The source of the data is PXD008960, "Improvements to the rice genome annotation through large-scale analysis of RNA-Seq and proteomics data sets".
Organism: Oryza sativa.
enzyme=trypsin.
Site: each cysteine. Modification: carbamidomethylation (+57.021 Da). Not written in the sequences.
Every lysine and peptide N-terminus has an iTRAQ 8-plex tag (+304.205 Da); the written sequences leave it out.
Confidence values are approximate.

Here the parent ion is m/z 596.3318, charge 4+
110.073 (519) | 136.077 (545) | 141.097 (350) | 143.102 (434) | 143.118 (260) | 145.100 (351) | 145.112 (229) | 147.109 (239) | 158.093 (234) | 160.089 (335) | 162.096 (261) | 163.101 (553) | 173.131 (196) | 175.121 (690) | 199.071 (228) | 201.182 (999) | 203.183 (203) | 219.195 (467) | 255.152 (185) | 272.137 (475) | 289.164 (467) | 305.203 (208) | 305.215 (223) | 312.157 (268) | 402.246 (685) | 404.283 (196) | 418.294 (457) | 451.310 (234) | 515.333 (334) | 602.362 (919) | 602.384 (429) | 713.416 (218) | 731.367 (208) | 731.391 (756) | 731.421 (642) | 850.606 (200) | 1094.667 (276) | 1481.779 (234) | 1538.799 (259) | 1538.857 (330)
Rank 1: IKEDQSGDGIESLLNR
Reliability: 99%
Runners-up: none close
Calculated mass: 2381.3012 Da | Matched intensity: 41% | Backbone bonds with an ion: 11 of 15 | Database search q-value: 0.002 | Measured neutral mass: 2381.298 Da | Order not shown by the fragments: E3-D4, Q5-D8
Peak identities: 158.09 (y1-NH3); 175.12 (y1); 272.14 (y2-NH3); 289.16 (y2); 305.22 (intact tag); 402.25 (y3); 418.29 (b1); 515.33 (y4); 602.36 (y5); 731.39 (y6); 850.61 (b2); 1094.67 (b4); 1481.78 (b8); 1538.80 (b9)